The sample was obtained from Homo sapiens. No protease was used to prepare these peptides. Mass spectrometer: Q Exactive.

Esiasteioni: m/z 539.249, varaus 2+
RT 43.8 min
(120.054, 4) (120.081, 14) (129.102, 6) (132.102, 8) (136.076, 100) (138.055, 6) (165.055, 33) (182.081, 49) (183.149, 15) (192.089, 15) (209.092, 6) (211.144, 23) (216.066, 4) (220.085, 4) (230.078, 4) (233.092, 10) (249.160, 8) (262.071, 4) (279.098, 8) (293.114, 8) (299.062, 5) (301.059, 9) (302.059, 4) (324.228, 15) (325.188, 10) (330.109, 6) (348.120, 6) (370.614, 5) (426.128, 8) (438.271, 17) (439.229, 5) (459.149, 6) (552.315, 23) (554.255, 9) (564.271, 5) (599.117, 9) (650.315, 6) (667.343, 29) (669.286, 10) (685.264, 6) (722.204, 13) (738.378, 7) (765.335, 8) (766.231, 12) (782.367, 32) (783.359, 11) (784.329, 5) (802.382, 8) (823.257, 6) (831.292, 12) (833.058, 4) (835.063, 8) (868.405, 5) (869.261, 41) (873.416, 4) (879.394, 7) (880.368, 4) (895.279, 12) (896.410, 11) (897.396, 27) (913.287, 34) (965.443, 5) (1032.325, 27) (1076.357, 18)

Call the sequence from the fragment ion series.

Taking the precursor at m/z 539.249 with its charge of 2+, we get a neutral mass of 1076.483 Da.

b fragments, read from the N-terminus, starting with one proton (1.007):
b2 211.144: +210.137 = tentatively L/I + P, order unknown
b3 324.228: +113.084 = L/I
b4 438.271: +114.043 = N
b5 552.315: +114.044 = N
b6 667.343: +115.028 = D
b7 782.367: +115.024 = D
b8 896.410: +114.043 = N
From the final b ion to the full peptide (MH+, water subtracted): 163.07 = Y

The steps fix [210.137]LNNDDNY, where a mass stands for residues that they leave open. Read L as L or I.

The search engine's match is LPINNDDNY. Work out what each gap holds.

The gap of 210.137 is LP, calculated 210.137.
The whole peptide comes to 1076.477 Da, against 1076.483 measured.

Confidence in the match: 95%
Explained peaks: 136.08 is imm Y, 182.08 is y1, 183.15 is a2, 211.14 is b2, 230.08 is internal ND, 279.10 is y2-NH3, 324.23 is b3, 325.19 is internal PIN, 438.27 is b4, 439.23 is internal PINN, 459.15 is internal NNDD, 552.32 is b5, 554.26 is internal PINND, 650.32 is b6-NH3, 667.34 is b6, 669.29 is internal PINNDD, 765.34 is b7-NH3, 782.37 is b7, 896.41 is b8